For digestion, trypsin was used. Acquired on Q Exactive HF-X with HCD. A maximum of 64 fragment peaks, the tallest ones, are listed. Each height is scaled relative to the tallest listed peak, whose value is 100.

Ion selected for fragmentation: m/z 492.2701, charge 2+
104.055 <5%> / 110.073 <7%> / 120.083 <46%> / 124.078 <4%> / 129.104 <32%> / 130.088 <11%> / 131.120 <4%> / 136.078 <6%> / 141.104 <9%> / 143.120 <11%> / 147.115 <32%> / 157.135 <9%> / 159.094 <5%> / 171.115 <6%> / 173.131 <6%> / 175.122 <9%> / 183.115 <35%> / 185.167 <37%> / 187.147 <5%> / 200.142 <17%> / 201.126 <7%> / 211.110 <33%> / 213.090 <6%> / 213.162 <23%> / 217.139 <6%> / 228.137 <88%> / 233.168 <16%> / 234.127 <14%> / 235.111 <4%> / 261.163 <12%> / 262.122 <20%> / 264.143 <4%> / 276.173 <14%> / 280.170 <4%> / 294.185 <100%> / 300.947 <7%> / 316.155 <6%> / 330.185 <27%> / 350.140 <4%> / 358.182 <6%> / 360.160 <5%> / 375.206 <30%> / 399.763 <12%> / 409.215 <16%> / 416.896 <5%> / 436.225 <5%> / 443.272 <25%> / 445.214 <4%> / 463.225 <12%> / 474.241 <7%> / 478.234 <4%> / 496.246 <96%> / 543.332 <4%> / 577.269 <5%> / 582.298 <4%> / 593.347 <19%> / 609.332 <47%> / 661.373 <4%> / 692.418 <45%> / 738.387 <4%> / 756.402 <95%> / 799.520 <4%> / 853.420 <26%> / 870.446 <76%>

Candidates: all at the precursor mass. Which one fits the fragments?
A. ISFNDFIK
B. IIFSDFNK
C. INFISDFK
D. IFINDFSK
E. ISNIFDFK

Candidate C: INFISDFK. b and y ions that find a matching peak: 4 for A, 2 for B, 9 for C, 4 for D and 5 for E.

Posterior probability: 0.99
Interpreted peaks: 120.083 (immonium F); 129.104 (y1-H2O); 130.088 (y1-NH3); 147.115 (y1); 173.131 (int. IS-CO); 183.115 (int. IS-H2O); 200.142 (a2); 201.126 (int. IS); 211.110 (b2-NH3); 228.137 (b2); 233.168 (int. FI-CO); 234.127 (int. NF-CO); 261.163 (int. FI); 262.122 (int. NF); 276.173 (y2-H2O); 294.185 (y2); 316.155 (int. ISD); 350.140 (int. SDF); 358.182 (b3-NH3); 375.206 (b3); 409.215 (y3); 463.225 (int. FISD); 478.234 (y4-H2O); 496.246 (y4); 609.332 (y5); 738.387 (y6-H2O); 756.402 (y6); 853.420 (y7-NH3); 870.446 (y7)